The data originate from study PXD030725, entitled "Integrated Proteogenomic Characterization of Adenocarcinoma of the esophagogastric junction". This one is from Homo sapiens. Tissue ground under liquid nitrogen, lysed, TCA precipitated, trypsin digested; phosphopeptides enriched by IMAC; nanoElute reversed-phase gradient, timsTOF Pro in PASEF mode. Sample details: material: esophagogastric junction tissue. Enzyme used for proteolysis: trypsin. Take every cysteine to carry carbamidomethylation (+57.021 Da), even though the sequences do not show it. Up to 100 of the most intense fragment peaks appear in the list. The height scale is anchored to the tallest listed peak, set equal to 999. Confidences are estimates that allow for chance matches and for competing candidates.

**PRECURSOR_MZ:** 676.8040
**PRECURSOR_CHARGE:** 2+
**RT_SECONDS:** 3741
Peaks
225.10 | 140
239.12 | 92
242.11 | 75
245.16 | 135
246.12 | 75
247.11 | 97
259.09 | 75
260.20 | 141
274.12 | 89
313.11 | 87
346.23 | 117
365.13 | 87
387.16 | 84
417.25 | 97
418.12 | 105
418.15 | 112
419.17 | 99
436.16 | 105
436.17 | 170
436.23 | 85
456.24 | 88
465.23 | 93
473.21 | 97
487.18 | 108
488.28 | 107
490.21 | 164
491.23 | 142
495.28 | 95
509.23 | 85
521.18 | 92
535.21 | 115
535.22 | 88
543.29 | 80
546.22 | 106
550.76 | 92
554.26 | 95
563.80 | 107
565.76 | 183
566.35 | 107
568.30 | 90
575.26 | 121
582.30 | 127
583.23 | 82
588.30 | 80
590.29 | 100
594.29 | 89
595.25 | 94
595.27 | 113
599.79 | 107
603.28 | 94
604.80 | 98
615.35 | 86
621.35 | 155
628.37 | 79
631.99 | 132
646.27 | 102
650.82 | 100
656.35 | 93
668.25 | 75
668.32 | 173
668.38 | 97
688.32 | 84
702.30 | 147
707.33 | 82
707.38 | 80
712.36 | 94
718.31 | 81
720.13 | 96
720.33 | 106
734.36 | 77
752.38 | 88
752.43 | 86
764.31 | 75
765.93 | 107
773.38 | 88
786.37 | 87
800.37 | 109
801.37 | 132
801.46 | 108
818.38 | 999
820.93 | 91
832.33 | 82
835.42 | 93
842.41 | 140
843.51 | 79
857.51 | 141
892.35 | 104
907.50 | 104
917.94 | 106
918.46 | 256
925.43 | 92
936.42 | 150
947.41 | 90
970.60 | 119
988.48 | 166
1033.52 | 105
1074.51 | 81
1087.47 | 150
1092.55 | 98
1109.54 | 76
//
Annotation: 365.13: b3, 418.15: b4-H2O, 436.17: b4, 473.21: y4-H2O, 491.23: y4, 535.22: b5, 590.29: y5, 800.37: y7-H2O, 818.38: y7, 988.48: y9
Best hit: GCFAVPMVHSTF [medium]
Observed mass: 1351.593 Da